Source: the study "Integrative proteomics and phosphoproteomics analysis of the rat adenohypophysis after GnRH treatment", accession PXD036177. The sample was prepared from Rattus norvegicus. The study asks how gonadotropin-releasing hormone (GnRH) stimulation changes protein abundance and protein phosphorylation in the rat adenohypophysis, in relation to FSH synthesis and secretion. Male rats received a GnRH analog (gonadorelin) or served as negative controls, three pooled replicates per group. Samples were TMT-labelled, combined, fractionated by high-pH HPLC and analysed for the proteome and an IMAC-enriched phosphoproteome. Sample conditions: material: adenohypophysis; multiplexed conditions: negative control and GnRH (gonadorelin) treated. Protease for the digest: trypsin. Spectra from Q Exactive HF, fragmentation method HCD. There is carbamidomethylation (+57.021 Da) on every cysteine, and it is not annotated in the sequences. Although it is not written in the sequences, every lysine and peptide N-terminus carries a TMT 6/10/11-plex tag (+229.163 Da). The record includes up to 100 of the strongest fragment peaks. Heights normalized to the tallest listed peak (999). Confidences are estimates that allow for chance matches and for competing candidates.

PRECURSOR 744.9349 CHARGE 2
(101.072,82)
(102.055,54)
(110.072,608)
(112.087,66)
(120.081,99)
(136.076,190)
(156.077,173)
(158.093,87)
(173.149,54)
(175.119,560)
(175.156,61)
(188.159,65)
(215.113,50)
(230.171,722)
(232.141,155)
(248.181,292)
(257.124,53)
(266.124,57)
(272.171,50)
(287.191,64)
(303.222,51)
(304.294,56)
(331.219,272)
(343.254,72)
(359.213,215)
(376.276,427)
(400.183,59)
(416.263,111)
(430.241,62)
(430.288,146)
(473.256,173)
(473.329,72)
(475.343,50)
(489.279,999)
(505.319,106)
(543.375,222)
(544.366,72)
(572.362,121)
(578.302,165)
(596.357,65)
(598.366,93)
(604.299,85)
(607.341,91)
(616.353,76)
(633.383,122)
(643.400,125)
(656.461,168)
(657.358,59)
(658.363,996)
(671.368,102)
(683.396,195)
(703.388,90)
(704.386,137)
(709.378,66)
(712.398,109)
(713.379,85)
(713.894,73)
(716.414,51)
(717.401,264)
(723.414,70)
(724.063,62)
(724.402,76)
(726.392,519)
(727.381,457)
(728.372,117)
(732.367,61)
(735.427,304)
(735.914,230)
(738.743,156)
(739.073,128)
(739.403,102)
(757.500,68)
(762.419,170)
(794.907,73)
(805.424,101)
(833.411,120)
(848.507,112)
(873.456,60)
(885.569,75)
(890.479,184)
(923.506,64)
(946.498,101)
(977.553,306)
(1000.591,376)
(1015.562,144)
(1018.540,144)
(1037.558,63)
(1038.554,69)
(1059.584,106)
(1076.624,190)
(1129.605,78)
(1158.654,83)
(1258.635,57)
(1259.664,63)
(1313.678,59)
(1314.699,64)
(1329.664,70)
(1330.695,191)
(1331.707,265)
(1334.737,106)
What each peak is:
y1 175.12
y2 232.14
y5 489.28
y6 604.30
y8 732.37
y9 833.41
y10 946.50
y11 1059.58
y12 1158.65
b1 331.22
b2 430.29
b3 543.38
b4 656.46
b5 757.50
b7 885.57
b8 1000.59
y1-NH3 158.09
y2-NH3 215.11
a1 303.22
imm R-NH3 112.09
tag ion 230.17
Peptide candidates:
1. TVLITGAN[Deamidated]SGLGR 99%
Monoisotopic mass: 1487.8510 Da | Matched intensity: 29% | Bond coverage: 9 of 12 | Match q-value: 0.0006 | Source protein: Retinol dehydrogenase 14 (Rdh14, A6HAN7) | Residues: 46-58 | Species: Rattus norvegicus | Measured neutral mass: 1487.855 Da | Order not shown by the fragments: G6-A7, S9-L11